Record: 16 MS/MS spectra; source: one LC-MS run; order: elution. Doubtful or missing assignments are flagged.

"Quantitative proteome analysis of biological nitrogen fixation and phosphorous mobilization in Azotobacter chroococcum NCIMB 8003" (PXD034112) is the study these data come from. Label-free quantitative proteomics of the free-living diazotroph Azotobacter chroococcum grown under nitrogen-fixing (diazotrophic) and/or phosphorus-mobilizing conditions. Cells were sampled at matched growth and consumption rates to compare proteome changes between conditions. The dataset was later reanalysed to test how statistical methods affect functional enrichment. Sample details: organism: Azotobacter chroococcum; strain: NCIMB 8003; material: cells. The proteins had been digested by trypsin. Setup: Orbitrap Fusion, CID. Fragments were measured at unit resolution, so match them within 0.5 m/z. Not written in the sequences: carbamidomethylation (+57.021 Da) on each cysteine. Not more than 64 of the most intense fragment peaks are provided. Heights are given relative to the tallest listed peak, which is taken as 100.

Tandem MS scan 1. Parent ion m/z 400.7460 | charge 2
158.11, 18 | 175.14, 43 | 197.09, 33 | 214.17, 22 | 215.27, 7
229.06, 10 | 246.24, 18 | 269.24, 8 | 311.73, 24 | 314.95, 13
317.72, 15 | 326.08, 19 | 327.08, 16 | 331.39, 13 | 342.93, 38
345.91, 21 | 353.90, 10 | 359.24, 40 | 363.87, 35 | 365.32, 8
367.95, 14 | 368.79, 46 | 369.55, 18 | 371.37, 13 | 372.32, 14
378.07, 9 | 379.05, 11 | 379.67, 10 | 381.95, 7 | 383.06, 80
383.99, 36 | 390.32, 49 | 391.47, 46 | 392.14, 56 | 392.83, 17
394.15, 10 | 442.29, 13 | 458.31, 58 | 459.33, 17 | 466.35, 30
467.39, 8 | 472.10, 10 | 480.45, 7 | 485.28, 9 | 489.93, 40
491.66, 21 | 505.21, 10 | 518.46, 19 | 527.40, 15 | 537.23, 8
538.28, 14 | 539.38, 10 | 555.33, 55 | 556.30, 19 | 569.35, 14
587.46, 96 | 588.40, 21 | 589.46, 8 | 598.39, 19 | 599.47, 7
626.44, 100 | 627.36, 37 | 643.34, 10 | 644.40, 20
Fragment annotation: y1-NH3+ (158.11); y1+ (175.14); b2-NH3+ (197.09); b2+ (214.17); y2+ (246.24); b3-NH3+ (326.08); y3+ (359.24); y6++ (372.32); b4+ (442.29); y4+ (458.31); y4+ isotope (459.33); b5-H2O+ (537.23); b5-NH3+ (538.28); b5+ (555.33); b5+ isotope (556.30); y5-H2O+ (569.35); y5+ (587.46); y5+ isotope (588.40); b6+ (626.44); b6+ isotope (627.36)
Leading candidate: GREVLAR
Probability: 95%
Other possibilities: nothing close
Calculated mass: 799.4664 Da
Measured neutral mass: 799.477 Da

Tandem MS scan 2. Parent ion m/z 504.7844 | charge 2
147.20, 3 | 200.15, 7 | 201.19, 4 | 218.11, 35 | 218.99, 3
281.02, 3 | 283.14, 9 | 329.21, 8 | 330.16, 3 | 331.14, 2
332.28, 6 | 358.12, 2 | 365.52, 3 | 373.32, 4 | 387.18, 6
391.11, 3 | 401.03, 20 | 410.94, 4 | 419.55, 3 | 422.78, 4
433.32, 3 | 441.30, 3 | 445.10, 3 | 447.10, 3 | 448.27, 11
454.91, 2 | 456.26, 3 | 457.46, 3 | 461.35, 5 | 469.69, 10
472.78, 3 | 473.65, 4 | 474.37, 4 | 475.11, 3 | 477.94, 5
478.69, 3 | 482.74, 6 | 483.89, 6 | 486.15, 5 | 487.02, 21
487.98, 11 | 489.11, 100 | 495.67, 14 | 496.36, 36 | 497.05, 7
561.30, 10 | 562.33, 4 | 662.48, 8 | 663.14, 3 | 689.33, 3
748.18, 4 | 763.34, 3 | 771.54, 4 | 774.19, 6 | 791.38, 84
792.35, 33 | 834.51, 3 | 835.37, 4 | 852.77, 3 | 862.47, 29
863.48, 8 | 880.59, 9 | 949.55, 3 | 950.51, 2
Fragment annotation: y1+ (147.20); y2-H2O+ (200.15); y2+ (218.11); y3-H2O+ (329.21); b3+ (433.32); y4+ (448.27); parent-H2O++ (495.67); b4+ (561.30); b4+ isotope (562.33); b5+ (662.48); y6+ (689.33); b6+ (791.38); b6+ isotope (792.35); b7+ (862.47); b7+ isotope (863.48)
Leading candidate: RYLQTEAK
Probability: 95%
Other possibilities: nothing close
Calculated mass: 1007.5400 Da
Measured neutral mass: 1007.554 Da

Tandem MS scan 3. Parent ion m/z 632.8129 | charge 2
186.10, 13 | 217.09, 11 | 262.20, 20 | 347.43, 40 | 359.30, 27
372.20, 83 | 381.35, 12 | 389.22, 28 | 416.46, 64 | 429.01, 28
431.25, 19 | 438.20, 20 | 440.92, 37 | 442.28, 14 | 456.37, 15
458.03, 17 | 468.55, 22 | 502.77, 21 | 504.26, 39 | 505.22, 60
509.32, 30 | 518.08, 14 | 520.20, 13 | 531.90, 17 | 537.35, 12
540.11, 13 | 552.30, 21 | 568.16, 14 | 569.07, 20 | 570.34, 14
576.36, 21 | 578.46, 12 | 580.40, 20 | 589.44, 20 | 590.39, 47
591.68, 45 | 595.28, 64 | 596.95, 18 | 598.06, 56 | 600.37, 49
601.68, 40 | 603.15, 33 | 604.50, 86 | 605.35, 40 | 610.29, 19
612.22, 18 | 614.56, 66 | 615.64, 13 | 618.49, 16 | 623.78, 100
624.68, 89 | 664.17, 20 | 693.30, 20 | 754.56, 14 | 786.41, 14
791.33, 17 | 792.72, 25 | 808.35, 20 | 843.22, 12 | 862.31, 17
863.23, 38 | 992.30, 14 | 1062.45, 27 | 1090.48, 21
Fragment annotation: no ion series assigned
Leading candidate: none found
Measured neutral mass: 1263.611 Da

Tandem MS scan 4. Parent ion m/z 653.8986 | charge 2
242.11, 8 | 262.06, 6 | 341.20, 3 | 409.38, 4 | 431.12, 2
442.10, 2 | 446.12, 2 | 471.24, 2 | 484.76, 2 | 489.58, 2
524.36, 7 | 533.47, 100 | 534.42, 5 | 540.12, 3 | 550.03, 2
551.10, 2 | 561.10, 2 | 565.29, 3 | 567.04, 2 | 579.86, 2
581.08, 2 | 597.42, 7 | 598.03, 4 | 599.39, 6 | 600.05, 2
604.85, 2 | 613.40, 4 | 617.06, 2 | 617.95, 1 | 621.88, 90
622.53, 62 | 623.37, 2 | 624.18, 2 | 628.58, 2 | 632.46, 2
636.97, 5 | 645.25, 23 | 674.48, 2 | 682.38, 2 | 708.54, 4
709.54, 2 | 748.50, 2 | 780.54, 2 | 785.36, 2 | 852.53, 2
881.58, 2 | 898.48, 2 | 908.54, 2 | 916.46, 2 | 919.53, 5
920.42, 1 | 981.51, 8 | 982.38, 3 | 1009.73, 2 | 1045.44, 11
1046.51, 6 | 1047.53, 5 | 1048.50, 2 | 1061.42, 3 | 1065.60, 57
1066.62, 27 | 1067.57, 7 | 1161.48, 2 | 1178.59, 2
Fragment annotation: b2+ (242.11); y9++ (484.76); y10++ (533.47); y5+ (565.29); b10+ (1061.42); y10+ (1065.60); y10+ isotope (1066.62)
Leading candidate: LKPSTSKGVYVK
Probability: 99%
Other possibilities: nothing close
Calculated mass: 1305.7656 Da
Measured neutral mass: 1305.783 Da

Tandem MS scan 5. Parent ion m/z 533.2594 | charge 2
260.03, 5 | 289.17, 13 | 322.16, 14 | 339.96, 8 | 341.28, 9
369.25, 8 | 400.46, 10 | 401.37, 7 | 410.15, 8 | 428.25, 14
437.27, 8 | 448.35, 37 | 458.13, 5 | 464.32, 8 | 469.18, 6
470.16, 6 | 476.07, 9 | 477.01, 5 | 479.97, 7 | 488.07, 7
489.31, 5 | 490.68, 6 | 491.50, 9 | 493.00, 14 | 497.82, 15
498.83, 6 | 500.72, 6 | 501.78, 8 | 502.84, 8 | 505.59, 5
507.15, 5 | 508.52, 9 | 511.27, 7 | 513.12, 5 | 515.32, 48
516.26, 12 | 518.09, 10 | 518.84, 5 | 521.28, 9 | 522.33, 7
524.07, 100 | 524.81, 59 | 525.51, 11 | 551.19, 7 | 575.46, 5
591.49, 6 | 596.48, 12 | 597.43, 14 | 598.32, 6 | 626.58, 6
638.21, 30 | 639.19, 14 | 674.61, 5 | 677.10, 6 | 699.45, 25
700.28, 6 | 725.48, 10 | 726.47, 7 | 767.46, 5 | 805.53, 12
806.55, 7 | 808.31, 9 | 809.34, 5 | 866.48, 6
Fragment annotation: y2+ (322.16); b5-H2O+ (410.15); b5+ (428.25); y3+ (437.27); y8++ (448.35); b6+ (515.32); b6+ isotope (516.26); parent-H2O++ (524.07); y4+ (551.19); y5+ (638.21); y5+ isotope (639.19); y7+ (808.31); y7+ isotope (809.34)
Leading candidate: GLSGLSNDM[Oxidation]R
Probability: 60%
Other possibilities: nothing close
Measured neutral mass: 1064.504 Da

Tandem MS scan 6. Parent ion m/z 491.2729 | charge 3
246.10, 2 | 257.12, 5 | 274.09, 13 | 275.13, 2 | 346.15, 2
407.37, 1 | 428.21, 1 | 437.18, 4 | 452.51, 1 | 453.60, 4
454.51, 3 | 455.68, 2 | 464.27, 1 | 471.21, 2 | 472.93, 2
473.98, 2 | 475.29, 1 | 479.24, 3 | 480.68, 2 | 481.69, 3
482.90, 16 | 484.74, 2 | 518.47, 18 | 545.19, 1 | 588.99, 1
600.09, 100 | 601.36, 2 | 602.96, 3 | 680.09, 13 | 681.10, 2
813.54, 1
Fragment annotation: b2+ (274.09); y10+++ (346.15); b3+ (437.18); y9++ (482.90); y10++ (518.47); y11++ (600.09); y12++ (680.09)
Leading candidate: LCYAGSVLHAKPR
Probability: 98%
Other possibilities: nothing close
Calculated mass: 1470.7766 Da
Measured neutral mass: 1470.797 Da

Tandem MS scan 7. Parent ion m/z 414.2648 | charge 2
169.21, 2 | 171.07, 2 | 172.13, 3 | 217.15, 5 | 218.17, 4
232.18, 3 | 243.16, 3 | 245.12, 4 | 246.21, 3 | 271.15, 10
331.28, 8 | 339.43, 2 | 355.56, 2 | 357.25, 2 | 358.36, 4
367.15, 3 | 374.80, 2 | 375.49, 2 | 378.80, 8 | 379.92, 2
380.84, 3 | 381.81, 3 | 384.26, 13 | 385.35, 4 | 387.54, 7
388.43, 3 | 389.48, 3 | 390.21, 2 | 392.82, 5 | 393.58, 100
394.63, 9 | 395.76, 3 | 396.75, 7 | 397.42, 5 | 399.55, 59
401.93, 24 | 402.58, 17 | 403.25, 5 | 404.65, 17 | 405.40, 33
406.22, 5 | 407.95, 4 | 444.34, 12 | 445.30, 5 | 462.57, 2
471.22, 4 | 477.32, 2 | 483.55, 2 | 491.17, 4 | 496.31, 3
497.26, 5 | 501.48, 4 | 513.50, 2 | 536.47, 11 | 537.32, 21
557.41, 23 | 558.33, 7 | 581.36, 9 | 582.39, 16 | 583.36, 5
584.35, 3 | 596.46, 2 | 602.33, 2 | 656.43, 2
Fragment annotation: b2+ (172.13); y2+ (232.18); a3+ (243.16); b3+ (271.15); y3+ (331.28); b4+ (384.26); b4+ isotope (385.35); parent-H2O++ (405.40); y4+ (444.34); b5+ (497.26); y5+ (557.41); y5+ isotope (558.33); b6+ (596.46); y6+ (656.43)
Leading candidate: GNVIIVGR
Probability: 90%
Other possibilities: nothing close
Calculated mass: 826.5025 Da
Measured neutral mass: 826.515 Da

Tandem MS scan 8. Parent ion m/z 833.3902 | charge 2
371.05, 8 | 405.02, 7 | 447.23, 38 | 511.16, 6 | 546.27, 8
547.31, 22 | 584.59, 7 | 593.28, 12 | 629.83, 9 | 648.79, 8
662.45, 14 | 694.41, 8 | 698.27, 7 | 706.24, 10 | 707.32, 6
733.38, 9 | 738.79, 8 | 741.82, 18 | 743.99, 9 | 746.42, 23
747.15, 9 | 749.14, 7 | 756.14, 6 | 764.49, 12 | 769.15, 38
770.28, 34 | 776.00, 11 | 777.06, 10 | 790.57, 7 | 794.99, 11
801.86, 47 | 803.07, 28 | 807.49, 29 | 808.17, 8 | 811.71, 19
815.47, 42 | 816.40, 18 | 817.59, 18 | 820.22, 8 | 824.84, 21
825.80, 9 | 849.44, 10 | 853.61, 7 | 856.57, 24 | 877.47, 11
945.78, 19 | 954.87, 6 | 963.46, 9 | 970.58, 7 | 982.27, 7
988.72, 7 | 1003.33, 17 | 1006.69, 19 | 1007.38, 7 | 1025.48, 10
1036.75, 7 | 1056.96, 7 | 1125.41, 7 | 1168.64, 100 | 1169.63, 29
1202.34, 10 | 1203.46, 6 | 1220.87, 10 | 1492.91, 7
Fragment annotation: y4+ (447.23); y5+ (546.27); y7+ (746.42); y8+ (877.47); y9+ (1006.69); b9+ (1007.38)
Leading candidate: NSTNNEEMSLVSANR
Probability: 90%
Other possibilities: nothing close
Calculated mass: 1664.7424 Da
Measured neutral mass: 1664.766 Da

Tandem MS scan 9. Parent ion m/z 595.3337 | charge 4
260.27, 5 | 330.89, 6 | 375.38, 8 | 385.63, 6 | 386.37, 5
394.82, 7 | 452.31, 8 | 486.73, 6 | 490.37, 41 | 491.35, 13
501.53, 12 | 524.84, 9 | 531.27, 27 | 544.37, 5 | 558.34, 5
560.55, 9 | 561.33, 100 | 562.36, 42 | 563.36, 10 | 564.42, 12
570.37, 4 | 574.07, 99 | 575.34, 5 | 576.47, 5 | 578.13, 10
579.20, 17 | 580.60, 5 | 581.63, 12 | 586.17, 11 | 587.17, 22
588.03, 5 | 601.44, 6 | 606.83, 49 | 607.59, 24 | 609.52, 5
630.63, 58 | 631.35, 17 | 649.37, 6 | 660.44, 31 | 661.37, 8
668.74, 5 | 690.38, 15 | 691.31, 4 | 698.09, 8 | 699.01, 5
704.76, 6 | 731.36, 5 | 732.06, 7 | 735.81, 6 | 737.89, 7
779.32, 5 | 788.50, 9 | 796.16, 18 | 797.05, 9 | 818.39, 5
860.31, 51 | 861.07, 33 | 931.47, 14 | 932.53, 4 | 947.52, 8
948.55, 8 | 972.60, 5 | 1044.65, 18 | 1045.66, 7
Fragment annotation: y6++ (330.89); y3+ (375.38); y7++ (394.82); y4+ (490.37); y4+ isotope (491.35); b13+++ (531.27); y5+ (561.33); y5+ isotope (562.36); b14+++ (574.07); y10++ (581.63); b15+++ (606.83); b10++ (609.52); b16+++ (630.63); y6+ (660.44); y6+ isotope (661.37); b18+++ (698.09); y7+ (788.50); b13++ (796.16); b14++ (860.31)
Leading candidate: VKEHKKPEQLPFEQVADSIR
Probability: 95%
Other possibilities: nothing close
Calculated mass: 2377.2754 Da
Measured neutral mass: 2377.306 Da

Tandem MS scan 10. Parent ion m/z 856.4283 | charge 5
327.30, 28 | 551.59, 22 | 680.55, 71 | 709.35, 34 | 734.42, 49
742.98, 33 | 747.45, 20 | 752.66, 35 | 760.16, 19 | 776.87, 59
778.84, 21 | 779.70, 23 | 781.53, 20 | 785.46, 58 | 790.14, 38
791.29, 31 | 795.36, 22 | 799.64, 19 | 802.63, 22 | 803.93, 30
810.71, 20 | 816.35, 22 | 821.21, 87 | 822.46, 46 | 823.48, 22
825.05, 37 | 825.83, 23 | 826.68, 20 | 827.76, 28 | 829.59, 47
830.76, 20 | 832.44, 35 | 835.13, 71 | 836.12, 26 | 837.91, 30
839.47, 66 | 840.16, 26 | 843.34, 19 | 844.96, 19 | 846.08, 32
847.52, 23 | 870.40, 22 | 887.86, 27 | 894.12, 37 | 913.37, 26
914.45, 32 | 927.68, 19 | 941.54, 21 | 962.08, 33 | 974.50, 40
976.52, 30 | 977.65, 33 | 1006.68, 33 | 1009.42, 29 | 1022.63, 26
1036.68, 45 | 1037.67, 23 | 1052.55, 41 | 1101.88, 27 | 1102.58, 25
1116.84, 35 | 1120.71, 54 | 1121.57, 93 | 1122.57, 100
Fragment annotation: no ion series assigned
Leading candidate: none found
Measured neutral mass: 4277.105 Da

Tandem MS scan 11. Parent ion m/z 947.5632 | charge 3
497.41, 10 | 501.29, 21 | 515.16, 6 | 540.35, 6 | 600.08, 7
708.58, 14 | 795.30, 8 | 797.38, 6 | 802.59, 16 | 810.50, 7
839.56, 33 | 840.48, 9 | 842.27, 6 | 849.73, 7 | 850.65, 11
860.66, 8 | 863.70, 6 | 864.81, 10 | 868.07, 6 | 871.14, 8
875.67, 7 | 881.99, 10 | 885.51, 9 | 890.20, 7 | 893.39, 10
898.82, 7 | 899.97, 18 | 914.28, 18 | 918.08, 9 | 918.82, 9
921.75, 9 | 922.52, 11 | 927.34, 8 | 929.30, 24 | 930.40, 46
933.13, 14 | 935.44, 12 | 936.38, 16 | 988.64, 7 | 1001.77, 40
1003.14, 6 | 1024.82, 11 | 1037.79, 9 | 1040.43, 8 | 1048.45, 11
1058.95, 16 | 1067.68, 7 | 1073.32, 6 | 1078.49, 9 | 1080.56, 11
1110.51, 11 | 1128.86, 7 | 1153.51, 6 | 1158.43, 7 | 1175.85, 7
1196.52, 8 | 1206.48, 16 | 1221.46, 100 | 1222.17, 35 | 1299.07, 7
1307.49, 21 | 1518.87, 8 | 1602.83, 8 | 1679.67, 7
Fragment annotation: no ion series assigned
Leading candidate: no reliable match
Measured neutral mass: 2839.668 Da

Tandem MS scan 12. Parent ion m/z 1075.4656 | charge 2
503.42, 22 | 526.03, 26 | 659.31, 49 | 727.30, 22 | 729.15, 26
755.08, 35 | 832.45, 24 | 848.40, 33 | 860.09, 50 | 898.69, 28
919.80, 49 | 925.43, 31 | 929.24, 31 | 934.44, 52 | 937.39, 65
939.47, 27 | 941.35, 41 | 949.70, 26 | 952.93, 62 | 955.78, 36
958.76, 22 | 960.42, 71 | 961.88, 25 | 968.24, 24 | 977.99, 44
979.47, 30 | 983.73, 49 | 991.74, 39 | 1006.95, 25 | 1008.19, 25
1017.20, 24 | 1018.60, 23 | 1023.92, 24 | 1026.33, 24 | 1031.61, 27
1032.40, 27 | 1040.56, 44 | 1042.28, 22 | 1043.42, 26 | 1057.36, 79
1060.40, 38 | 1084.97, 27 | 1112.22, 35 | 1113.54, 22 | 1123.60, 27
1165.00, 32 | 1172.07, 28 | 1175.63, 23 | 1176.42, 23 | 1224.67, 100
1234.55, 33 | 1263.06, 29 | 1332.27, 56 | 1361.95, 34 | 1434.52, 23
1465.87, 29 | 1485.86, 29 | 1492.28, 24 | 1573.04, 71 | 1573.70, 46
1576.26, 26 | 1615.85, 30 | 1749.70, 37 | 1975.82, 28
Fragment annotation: no ion series assigned
Leading candidate: no peptide assigned
Measured neutral mass: 2148.917 Da

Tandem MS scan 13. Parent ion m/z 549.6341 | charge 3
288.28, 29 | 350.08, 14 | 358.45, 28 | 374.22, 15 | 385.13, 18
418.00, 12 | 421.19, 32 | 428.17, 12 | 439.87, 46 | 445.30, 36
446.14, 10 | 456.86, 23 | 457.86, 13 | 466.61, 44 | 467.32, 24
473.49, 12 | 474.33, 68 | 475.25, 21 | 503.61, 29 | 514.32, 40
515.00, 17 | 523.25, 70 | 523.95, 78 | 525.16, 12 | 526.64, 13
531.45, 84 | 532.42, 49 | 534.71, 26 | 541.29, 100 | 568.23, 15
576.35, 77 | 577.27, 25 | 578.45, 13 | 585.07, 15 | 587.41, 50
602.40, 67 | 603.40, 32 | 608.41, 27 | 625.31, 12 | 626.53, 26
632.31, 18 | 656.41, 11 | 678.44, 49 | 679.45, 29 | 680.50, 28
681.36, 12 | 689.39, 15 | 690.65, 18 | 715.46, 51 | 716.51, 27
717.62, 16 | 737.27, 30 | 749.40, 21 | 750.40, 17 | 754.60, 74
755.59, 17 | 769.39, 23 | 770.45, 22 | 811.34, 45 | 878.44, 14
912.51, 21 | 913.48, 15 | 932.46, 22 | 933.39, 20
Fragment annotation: no ion series assigned
Leading candidate: no peptide assigned
Measured neutral mass: 1645.880 Da

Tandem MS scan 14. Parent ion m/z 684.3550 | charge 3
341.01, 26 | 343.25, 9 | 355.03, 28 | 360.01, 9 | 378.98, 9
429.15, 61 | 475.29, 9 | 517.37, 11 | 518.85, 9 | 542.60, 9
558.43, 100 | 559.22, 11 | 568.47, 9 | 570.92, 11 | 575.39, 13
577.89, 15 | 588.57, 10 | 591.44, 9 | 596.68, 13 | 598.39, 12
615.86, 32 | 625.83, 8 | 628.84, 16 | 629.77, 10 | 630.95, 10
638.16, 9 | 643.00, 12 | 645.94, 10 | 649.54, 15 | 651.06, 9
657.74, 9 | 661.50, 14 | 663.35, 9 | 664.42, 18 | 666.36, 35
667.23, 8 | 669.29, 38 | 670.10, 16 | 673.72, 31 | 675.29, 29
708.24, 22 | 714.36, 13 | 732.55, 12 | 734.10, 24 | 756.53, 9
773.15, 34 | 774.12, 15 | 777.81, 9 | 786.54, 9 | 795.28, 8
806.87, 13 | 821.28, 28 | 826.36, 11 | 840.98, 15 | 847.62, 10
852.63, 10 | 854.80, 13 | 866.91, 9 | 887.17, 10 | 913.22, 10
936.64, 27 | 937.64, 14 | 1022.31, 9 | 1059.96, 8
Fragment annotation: y3+ (343.25); b9++ (517.37); y10++ (558.43); y11++ (615.86); b6+ (708.24); y7+ (756.53); y14++ (786.54); b7+ (821.28); b15++ (854.80)
Leading candidate: HGWVVEIDPFDPQSTPVK
Probability: 45%
Other possibilities: nothing close
Measured neutral mass: 2050.043 Da

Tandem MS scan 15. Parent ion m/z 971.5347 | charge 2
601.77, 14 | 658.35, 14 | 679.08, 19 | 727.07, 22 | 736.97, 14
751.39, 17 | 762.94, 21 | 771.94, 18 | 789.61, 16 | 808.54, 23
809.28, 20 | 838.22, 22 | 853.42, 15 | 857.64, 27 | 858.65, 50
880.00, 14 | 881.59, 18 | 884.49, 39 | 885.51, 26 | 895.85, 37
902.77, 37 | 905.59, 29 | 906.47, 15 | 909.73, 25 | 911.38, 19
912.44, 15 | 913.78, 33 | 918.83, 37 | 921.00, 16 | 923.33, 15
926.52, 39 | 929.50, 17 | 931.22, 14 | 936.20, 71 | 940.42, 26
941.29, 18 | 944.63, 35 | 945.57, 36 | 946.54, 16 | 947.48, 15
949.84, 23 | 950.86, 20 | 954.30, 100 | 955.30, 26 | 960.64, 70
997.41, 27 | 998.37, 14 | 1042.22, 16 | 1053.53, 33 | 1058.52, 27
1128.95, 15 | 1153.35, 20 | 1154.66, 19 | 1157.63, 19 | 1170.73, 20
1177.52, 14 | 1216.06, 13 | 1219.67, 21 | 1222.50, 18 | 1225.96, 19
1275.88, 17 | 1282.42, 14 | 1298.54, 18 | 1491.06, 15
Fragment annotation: y16++ (858.65); y8+ (884.49); y8+ isotope (885.51); b9+ (945.57); b9+ isotope (946.54); y9+ (997.41); y9+ isotope (998.37); b10+ (1058.52)
Leading candidate: LLLNSTM[Oxidation]GVLGFFDVATK
Probability: 30%
Other possibilities: nothing close
Measured neutral mass: 1941.055 Da

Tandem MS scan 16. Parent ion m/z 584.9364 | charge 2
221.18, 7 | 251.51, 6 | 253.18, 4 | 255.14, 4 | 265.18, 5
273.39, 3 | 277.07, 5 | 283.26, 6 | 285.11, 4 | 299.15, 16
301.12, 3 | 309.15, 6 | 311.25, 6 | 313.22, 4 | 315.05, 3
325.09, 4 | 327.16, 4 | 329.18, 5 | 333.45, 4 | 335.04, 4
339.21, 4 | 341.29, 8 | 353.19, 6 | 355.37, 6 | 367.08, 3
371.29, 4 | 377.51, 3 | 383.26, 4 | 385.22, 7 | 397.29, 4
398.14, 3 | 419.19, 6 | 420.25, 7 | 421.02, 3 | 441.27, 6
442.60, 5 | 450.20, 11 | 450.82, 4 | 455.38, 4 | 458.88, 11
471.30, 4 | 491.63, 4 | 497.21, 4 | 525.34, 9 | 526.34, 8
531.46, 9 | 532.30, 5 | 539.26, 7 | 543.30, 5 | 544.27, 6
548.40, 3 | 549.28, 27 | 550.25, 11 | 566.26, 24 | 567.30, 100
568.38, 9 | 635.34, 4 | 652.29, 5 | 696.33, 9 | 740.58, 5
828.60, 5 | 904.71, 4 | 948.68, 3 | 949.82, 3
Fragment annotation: no ion series assigned
Leading candidate: no reliable match
Measured neutral mass: 1167.858 Da